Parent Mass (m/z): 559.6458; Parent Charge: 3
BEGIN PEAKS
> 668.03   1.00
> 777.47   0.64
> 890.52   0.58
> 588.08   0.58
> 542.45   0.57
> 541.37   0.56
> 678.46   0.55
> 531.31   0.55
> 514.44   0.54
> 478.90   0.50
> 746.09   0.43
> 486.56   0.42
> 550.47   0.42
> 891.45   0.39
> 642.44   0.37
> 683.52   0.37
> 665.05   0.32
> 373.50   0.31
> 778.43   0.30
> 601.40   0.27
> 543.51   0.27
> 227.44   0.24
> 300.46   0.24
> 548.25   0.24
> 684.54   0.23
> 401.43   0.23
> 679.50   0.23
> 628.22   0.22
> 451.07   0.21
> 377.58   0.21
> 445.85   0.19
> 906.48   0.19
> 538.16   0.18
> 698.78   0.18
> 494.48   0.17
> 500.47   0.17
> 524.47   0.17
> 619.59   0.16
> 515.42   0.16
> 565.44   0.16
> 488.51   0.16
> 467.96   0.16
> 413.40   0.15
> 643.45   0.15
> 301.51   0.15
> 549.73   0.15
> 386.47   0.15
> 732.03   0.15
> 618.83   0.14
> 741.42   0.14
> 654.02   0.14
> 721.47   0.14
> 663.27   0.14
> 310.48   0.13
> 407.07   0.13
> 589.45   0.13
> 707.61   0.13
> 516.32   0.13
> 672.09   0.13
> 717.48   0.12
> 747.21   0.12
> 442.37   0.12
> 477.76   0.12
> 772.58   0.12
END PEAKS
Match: RDELKEEVLAAIYK
Confidence: almost certain
Competing matches: n/a
Theoretical neutral mass: 1675.9145 Da
Error: +0.6 ppm
Share of listed intensity explained: 25%
Source protein: 26S proteasome regulatory subunit RPN7 (CHLRE_13g581450v5, A0A2K3D0E5)
Location: 29-42
Order not shown by the fragments: R1-L4, I12-K14
Identified fragments:
ion	m/z
y4	494.48
y5	565.44
y6	678.46
y7	777.47
y8	906.48
b4	514.44
b5	642.44
b6++	386.47
b7++	451.07
b8++	500.47
b11++	628.22
b4 iso1	515.42
b5 iso1	643.45
y6 iso1	679.50
y7 iso1	778.43

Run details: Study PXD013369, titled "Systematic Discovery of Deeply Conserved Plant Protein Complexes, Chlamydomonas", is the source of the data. The sample is from Chlamydomonas reinhardtii. Recorded for this sample: run type: fraction series; material: whole cells; fraction: 50. Protein cleavage by trypsin. Fragmentation | CID. Expect fragment mass errors of up to 0.5 m/z.